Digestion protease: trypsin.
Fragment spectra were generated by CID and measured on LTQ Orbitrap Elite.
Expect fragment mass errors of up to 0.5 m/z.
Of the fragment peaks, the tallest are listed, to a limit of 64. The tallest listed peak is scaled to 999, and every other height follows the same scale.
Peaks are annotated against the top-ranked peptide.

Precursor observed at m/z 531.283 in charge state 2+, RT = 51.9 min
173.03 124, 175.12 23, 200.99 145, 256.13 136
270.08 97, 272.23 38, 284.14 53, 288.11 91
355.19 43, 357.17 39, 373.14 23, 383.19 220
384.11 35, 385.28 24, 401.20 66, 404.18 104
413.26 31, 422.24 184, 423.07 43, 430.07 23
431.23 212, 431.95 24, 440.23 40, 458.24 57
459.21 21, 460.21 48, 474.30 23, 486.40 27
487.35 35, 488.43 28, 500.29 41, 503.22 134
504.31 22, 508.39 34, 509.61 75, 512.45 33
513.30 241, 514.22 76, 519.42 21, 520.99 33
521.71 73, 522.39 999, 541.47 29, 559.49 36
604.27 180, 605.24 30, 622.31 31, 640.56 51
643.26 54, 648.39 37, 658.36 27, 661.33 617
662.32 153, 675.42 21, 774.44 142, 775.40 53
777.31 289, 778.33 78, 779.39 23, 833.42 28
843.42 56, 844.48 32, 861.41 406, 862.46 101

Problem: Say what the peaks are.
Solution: a2+ = 173.03, y1+ = 175.12, b2+ = 200.99, b3-H2O+ = 270.08, b3+ = 288.11, a4+ = 373.14, b4-H2O+ = 383.19, b4-H2O+ isotope = 384.11, b4+ = 401.20, y3+ = 404.18, y8-H2O++ = 422.24, y8++ = 431.23, b5-H2O+ = 440.23, b5+ = 458.24, b5+ isotope = 459.21, y4+ = 503.22, y4+ isotope = 504.31, p-H2O++ = 522.39, y5+ = 604.27, y5+ isotope = 605.24, y6-H2O+ = 643.26, b7+ = 658.36, y6+ = 661.33, y6+ isotope = 662.32, y7+ = 774.44, y7+ isotope = 775.40, y8-H2O+ = 843.42, y8+ = 861.41, y8+ isotope = 862.46

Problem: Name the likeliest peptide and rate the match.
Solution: SLSLGTVNDR
Assignment confidence: secure, 99%
Could also be: none

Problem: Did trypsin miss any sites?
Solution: No missed sites.

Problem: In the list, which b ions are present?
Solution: b2, b3, b4, b5 and b7.